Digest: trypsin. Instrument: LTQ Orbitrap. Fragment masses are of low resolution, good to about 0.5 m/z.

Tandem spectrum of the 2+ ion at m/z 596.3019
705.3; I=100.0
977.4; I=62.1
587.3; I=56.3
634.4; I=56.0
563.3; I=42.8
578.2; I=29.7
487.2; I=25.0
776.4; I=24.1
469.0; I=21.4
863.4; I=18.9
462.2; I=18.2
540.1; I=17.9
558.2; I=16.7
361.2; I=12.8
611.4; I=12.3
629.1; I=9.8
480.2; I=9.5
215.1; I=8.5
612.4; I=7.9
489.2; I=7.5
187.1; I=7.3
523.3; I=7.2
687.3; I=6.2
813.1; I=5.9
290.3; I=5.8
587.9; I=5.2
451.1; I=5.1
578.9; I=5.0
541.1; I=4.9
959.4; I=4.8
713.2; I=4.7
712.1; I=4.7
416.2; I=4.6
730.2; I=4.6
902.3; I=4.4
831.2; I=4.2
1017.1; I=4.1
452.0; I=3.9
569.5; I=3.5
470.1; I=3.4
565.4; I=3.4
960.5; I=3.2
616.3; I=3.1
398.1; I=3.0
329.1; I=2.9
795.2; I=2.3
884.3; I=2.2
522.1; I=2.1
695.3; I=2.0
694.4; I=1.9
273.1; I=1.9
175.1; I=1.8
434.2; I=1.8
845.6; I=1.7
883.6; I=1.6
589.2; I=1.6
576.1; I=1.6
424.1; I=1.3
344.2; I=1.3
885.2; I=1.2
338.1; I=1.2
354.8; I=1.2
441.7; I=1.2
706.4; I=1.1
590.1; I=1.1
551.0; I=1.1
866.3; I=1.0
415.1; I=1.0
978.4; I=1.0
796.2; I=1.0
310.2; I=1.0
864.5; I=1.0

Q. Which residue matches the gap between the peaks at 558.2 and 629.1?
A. The difference is 70.9, which corresponds to alanine (A), residue mass 71.0.

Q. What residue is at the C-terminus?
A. Arginine, R.

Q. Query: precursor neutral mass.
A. The m/z less the proton mass (1.00728), all multiplied by 2, is 1190.589 Da.

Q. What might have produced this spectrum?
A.
  TLNSAAATTADR | firm

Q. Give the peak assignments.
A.
  187.1 a(2)
  215.1 b(2)
  290.3 y(2)
  329.1 b(3)
  361.2 y(3)
  398.1 b(4)-18
  416.2 b(4)
  462.2 y(4)
  480.2 y(10)-18(2+)
  487.2 b(5)
  489.2 y(10)(2+)
  540.1 b(6)-18
  558.2 b(6)
  563.3 y(5)
  587.3 precursor-18(2+)
  611.4 b(7)-18
  616.3 y(6)-18
  629.1 b(7)
  634.4 y(6)
  687.3 y(7)-18
  705.3 y(7)
  706.4 y(7)+i
  730.2 b(8)
  776.4 y(8)
  831.2 b(9)
  863.4 y(9)
  864.5 y(9)+i
  902.3 b(10)
  959.4 y(10)-18
  977.4 y(10)
  978.4 y(10)+i